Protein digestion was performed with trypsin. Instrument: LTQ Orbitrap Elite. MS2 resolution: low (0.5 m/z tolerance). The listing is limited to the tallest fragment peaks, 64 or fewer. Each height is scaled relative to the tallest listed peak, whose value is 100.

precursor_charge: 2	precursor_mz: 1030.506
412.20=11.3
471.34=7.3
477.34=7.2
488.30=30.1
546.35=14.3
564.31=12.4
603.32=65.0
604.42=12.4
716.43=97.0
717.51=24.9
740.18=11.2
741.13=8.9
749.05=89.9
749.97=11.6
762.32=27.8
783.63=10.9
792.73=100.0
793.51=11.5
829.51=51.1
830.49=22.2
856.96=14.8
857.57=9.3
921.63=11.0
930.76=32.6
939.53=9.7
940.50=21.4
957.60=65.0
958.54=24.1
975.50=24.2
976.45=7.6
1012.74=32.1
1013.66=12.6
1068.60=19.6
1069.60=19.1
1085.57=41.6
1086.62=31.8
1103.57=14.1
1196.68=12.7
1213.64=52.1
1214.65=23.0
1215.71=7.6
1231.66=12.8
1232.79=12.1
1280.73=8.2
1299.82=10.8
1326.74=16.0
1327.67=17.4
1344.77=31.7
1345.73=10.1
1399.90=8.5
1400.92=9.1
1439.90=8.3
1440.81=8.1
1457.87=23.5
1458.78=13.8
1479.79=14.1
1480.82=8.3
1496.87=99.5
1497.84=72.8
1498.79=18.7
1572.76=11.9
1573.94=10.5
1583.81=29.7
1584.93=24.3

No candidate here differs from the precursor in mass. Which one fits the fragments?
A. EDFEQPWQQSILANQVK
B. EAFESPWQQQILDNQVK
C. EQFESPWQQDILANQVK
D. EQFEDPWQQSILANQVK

B, peptide EAFESPWQQQILDNQVK.

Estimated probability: 99%
Peak identities: 488.30 [y4], 603.32 [y5], 716.43 [y6], 829.51 [y7], 957.60 [y8], 1085.57 [y9], 1213.64 [y10], 1399.90 [y11], 1496.87 [y12], 749.05 [y12²⁺], 1583.81 [y13], 792.73 [y13²⁺], 856.96 [y14²⁺], 930.76 [y15²⁺], 477.34 [b4], 564.31 [b5], 975.50 [b8], 1103.57 [b9], 1231.66 [b10], 1344.77 [b11], 1457.87 [b12], 1572.76 [b13], 471.34 [y4-NH3], 939.53 [y8-H2O], 940.50 [y8-NH3], 1068.60 [y9-NH3], 1196.68 [y10-NH3], 1479.79 [y12-NH3], 783.63 [y13-H2O²⁺], 921.63 [y15-H2O²⁺], 546.35 [b5-H2O], 1326.74 [b11-H2O], 1327.67 [b11-NH3], 604.42 [y5 13C], 717.51 [y6 13C], 830.49 [y7 13C], 958.54 [y8 13C], 976.45 [b8 13C], 1086.62 [y9 13C], 1214.65 [y10 13C], 1232.79 [b10 13C], 1345.73 [b11 13C], 1400.92 [y11 13C], 1458.78 [b12 13C], 1480.82 [y12-NH3 13C], 1497.84 [y12 13C], 1573.94 [b13 13C], 1584.93 [y13 13C]